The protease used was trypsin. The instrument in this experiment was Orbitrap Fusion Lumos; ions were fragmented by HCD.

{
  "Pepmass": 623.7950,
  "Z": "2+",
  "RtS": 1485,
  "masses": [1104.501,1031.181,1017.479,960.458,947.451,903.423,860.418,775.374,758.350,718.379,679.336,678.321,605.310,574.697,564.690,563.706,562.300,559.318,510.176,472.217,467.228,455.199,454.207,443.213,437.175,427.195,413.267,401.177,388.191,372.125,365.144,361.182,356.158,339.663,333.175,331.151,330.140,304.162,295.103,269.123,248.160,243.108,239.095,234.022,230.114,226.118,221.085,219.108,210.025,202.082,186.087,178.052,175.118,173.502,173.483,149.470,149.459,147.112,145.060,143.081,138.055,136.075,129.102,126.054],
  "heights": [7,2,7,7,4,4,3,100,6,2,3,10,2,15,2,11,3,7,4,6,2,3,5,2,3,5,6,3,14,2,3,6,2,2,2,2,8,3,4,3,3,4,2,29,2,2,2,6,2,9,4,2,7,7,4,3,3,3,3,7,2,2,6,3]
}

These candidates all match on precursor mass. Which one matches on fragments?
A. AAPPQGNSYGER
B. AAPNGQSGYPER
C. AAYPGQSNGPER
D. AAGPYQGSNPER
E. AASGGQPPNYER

E: AASGGQPPNYER. How many b and y ions match? 5 for A, 4 for B, 4 for C, 4 for D and 13 for E.

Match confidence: 99%
Peak assignments: 136.08 imm Y; 143.08 b2; 145.06 internal SG; 175.12 y1; 186.09 internal GQ; 202.08 internal SGG; 226.12 internal QP; 230.11 b3; 243.11 internal GGQ; 269.12 b4-H2O; 304.16 y2; 330.14 internal SGGQ; 388.19 y6 2+; 443.21 y7-H2O 2+; 454.21 b6-H2O; 467.23 y3; 472.22 b6; 678.32 y5; 758.35 y6-NH3; 775.37 y6; 903.42 y7; 960.46 y8; 1017.48 y9; 1104.50 y10